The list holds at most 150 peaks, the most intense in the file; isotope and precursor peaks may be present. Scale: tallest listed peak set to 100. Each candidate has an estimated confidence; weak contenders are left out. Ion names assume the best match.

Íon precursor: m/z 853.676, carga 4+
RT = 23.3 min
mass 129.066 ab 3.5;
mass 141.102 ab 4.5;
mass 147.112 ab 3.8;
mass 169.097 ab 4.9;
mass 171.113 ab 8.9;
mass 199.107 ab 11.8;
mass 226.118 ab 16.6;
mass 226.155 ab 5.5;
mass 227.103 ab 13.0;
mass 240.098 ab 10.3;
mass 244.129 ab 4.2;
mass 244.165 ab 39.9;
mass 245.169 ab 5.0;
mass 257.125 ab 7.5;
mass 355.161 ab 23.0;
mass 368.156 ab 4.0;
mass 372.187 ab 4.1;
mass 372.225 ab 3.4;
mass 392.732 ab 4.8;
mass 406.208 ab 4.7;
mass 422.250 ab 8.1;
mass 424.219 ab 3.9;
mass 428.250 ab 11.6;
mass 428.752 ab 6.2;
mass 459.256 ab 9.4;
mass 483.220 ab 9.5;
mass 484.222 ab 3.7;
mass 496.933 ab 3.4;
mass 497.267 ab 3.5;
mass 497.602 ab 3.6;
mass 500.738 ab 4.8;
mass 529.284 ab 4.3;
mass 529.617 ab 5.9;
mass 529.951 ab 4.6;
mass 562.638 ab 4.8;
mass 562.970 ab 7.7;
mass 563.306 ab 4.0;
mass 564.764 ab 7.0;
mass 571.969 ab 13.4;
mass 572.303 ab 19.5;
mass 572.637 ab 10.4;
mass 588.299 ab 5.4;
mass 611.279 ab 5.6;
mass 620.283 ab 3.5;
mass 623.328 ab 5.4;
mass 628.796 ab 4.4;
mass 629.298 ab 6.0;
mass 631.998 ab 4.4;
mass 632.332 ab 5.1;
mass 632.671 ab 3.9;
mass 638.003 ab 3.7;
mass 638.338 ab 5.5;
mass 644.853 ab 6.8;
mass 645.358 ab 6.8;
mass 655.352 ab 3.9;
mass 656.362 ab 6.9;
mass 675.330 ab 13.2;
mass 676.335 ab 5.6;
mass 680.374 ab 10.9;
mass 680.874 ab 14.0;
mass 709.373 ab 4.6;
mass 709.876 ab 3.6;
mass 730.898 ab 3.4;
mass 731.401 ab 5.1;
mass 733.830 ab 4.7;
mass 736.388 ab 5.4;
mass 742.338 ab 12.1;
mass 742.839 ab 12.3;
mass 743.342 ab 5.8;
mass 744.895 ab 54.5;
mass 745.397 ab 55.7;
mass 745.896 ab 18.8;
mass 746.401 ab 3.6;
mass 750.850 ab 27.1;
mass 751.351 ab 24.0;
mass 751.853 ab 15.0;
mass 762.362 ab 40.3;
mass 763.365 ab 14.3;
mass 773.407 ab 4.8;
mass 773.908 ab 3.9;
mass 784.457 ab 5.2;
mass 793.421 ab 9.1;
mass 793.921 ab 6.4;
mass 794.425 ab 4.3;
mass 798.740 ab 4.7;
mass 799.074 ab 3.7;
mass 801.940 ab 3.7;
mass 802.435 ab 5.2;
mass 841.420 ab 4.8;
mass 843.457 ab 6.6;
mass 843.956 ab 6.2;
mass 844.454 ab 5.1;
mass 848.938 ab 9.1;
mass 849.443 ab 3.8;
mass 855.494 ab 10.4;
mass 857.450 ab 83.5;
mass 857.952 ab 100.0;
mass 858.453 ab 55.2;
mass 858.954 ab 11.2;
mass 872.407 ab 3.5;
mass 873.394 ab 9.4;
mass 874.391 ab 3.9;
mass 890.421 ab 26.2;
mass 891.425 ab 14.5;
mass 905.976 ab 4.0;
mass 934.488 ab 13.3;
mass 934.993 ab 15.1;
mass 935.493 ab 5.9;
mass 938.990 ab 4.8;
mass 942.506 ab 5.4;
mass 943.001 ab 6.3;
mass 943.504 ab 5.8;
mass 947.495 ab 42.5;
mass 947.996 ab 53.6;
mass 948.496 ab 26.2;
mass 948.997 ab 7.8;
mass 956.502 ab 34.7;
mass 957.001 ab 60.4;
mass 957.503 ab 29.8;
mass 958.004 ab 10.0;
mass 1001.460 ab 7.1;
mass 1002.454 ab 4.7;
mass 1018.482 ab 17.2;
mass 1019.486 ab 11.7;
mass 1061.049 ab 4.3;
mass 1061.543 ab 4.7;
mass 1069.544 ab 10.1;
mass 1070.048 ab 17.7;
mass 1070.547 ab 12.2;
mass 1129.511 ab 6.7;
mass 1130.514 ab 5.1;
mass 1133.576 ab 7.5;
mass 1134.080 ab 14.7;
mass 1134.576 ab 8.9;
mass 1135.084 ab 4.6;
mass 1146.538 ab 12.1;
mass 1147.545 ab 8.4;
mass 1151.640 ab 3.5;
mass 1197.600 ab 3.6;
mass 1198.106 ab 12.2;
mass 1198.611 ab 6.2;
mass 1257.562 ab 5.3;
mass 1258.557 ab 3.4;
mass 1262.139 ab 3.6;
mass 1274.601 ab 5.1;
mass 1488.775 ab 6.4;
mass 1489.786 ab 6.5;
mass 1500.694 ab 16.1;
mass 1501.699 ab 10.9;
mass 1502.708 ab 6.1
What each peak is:
141.102,a_2
147.112,y_1
169.097,b_2
171.113,int. PT-CO
199.107,int. PT
226.118,int. PQ
226.155,y_2-H2O
227.103,int. EP
244.165,y_2
245.169,y_2 M+1
257.125,int. QQ
355.161,int. EPQ
372.225,y_3
392.732,b_7++
422.250,b_4
424.219,int. PQPT
428.250,b_8++
428.752,b_8++ M+1
459.256,y_4
483.220,int. PEQQ
484.222,int. PEQQ M+1
496.933,b_14+++
497.267,b_14+++ M+1
497.602,b_14+++ M+2
500.738,y_9-H2O++
529.284,b_15+++
529.617,b_15+++ M+1
529.951,b_15+++ M+2
564.764,y_10-H2O++
571.969,b_16+++
572.303,b_16+++ M+1
572.637,b_16+++ M+2
588.299,y_5
611.279,int. PEQQQ
628.796,y_11-H2O++
629.298,y_11-H2O++ M+1
638.003,b_18+++
638.338,b_18+++ M+1
644.853,b_12++
645.358,b_12++ M+1
656.362,b_6
675.330,y_6
676.335,y_6 M+1
680.374,b_13++
680.874,b_13++ M+1
736.388,b_14-NH3++
742.338,y_13-NH3++
742.839,y_13-NH3++ M+1
743.342,y_13-NH3++ M+2
744.895,b_14++
745.397,b_14++ M+1
745.896,b_14++ M+2
746.401,b_14++ M+3
750.850,y_13++
751.351,y_13++ M+1
751.853,y_13++ M+2
762.362,y_7
763.365,y_7 M+1
784.457,b_7
793.421,b_15++
793.921,b_15++ M+1
794.425,b_15++ M+2
798.740,b_22+++
799.074,b_22+++ M+1
841.420,b_23+++
848.938,b_16-NH3++
849.443,b_16-NH3++ M+1
855.494,b_8
857.450,b_16++
857.952,b_16++ M+1
858.453,b_16++ M+2
858.954,b_16++ M+3
872.407,y_8-H2O
873.394,y_8-NH3
874.391,y_8-NH3 M+1
890.421,y_8
891.425,y_8 M+1
905.976,b_17++
947.495,b_18-H2O++
947.996,b_18-H2O++ M+1
948.496,b_18-H2O++ M+2
948.997,b_18-H2O++ M+3
956.502,b_18++
957.001,b_18++ M+1
957.503,b_18++ M+2
958.004,b_18++ M+3
1001.460,y_9-NH3
1018.482,y_9
1019.486,y_9 M+1
1069.544,b_20++
1070.048,b_20++ M+1
1070.547,b_20++ M+2
1129.511,y_10-NH3
1130.514,y_10-NH3 M+1
1133.576,b_21++
1134.080,b_21++ M+1
1134.576,b_21++ M+2
1135.084,b_21++ M+3
1146.538,y_10
1147.545,y_10 M+1
1151.640,b_11
1197.600,b_22++
1257.562,y_11-NH3
1258.557,y_11-NH3 M+1
1274.601,y_11
1488.775,b_14
1489.786,b_14 M+1
1500.694,y_13
1501.699,y_13 M+1
1502.708,y_13 M+2
Proposed sequence: APPRPHKAPAQHAEPQPTPEQQQQSSESQPK
Est. probability: 99%
PTMs: none
Chemical formula: C145H227N47O49
Cleavages seen: 24 of 30

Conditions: Peptides were generated by digestion with trypsin. Run on Orbitrap Fusion.